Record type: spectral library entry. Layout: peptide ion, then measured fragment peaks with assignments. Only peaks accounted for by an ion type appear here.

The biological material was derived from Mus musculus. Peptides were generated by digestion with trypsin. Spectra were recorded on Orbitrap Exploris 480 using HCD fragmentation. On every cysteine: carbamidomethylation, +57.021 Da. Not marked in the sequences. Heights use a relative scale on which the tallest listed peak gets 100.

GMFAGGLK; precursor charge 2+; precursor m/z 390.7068
peak_mz: 120.081 | RelativeIntensity: 100 | assignment: immonium F
peak_mz: 129.102 | RelativeIntensity: 61 | assignment: y1-H2O
peak_mz: 130.086 | RelativeIntensity: 31 | assignment: y1-NH3
peak_mz: 147.113 | RelativeIntensity: 64 | assignment: y1
peak_mz: 161.074 | RelativeIntensity: 36 | assignment: a2
peak_mz: 189.069 | RelativeIntensity: 8 | assignment: b2
peak_mz: 260.196 | RelativeIntensity: 9 | assignment: y2
peak_mz: 276.133 | RelativeIntensity: 17 | assignment: int. FAG
peak_mz: 333.155 | RelativeIntensity: 9 | assignment: int. FAGG
peak_mz: 374.240 | RelativeIntensity: 26 | assignment: y4
peak_mz: 445.277 | RelativeIntensity: 34 | assignment: y5
peak_mz: 592.345 | RelativeIntensity: 41 | assignment: y6
Match probability: 99%

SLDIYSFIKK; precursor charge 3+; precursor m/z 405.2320
peak_mz: 120.081 | RelativeIntensity: 40 | assignment: immonium F
peak_mz: 129.102 | RelativeIntensity: 36 | assignment: y1-H2O
peak_mz: 136.076 | RelativeIntensity: 56 | assignment: immonium Y
peak_mz: 147.113 | RelativeIntensity: 12 | assignment: y1
peak_mz: 173.128 | RelativeIntensity: 100 | assignment: a2
peak_mz: 201.123 | RelativeIntensity: 100 | assignment: b2
peak_mz: 275.207 | RelativeIntensity: 19 | assignment: y2
peak_mz: 380.159 | RelativeIntensity: 17 | assignment: int. YSF-H2O
peak_mz: 398.169 | RelativeIntensity: 9 | assignment: int. YSF
peak_mz: 622.392 | RelativeIntensity: 22 | assignment: y5
peak_mz: 785.454 | RelativeIntensity: 32 | assignment: y6
Match probability: 99%

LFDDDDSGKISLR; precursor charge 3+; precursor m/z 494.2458
peak_mz: 120.081 | RelativeIntensity: 100 | assignment: immonium F
peak_mz: 175.119 | RelativeIntensity: 36 | assignment: y1
peak_mz: 233.164 | RelativeIntensity: 21 | assignment: a2
peak_mz: 375.239 | RelativeIntensity: 11 | assignment: y3
peak_mz: 488.320 | RelativeIntensity: 18 | assignment: y4
peak_mz: 610.791 | RelativeIntensity: 10 | assignment: y11²⁺
peak_mz: 673.436 | RelativeIntensity: 15 | assignment: y6
peak_mz: 875.499 | RelativeIntensity: 10 | assignment: y8
Match probability: 99%